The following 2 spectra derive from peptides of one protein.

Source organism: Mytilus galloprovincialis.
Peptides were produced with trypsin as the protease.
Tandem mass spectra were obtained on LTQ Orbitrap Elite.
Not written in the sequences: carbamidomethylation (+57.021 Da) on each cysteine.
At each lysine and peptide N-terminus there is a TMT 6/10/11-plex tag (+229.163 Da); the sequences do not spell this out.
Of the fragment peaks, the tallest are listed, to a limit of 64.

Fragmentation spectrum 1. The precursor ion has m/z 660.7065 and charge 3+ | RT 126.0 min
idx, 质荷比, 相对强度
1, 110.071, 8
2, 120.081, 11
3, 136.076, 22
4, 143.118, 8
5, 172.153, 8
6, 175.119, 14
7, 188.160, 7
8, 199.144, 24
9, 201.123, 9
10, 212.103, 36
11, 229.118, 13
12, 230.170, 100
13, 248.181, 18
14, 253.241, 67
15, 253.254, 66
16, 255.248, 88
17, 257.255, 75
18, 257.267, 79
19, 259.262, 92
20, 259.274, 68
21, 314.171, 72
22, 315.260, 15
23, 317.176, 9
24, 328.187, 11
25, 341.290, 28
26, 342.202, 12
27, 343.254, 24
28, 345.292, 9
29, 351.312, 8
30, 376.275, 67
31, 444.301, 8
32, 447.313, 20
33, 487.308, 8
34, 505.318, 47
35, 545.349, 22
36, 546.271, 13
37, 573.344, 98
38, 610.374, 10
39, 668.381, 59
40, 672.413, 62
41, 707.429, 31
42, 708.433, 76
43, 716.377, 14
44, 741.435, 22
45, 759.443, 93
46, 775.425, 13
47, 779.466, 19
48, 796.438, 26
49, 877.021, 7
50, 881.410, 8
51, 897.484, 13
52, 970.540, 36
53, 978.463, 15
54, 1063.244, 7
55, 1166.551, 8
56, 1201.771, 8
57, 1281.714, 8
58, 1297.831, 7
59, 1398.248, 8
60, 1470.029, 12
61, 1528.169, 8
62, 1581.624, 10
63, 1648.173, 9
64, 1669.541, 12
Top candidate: LTEVSPNLTQYEK (high)
Identified fragments: Imm-Y 136.08; intact tag 230.17; a1 315.26; b1 343.25; y1 376.28; b2 444.30; y2-H2O 487.31; y2 505.32; a3 545.35; b3 573.34; y3 668.38; b4 672.41; b5-H2O 741.44; b5 759.44; y4 796.44; y5 897.48; b7 970.54

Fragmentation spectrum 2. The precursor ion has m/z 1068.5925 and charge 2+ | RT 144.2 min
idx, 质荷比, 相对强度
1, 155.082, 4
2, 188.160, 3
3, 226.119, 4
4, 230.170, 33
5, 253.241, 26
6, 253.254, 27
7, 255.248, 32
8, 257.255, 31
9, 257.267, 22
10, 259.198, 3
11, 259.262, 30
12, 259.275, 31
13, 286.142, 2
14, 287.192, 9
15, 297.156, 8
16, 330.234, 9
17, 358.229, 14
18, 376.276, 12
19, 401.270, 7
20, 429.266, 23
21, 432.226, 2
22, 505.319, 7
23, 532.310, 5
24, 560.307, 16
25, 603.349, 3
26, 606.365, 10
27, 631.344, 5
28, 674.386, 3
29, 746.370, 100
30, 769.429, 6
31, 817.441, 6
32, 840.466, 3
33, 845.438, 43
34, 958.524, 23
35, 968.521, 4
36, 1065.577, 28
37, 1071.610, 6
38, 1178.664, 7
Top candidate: GAAMADVILPGAAYTEK (high)
Identified fragments: PG internal 155.08; PGA internal 226.12; intact tag 230.17; a1 259.20; ADV internal 286.14; b1 287.19; PGAA internal 297.16; a2 330.23; b2 358.23; y1 376.28; a3 401.27; b3 429.27; y2 505.32; a4 532.31; b4 560.31; a5 603.35; y3 606.37; b5 631.34; b6 746.37; y4 769.43; a7 817.44; y5 840.47; b7 845.44; b8 958.52; y7 968.52; y8 1065.58; b9 1071.61; y9 1178.66

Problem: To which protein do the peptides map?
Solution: NADH-ubiquinone oxidoreductase 75 kDa subunit, mitochondrial (MGAL_10B061494, A0A8B6H6W6).

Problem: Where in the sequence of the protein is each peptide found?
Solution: GAAMADVILPGAAYTEK (670-686), LTEVSPNLTQYEK (740-752).

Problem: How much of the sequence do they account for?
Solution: 4%, that is 30 of 816 residues.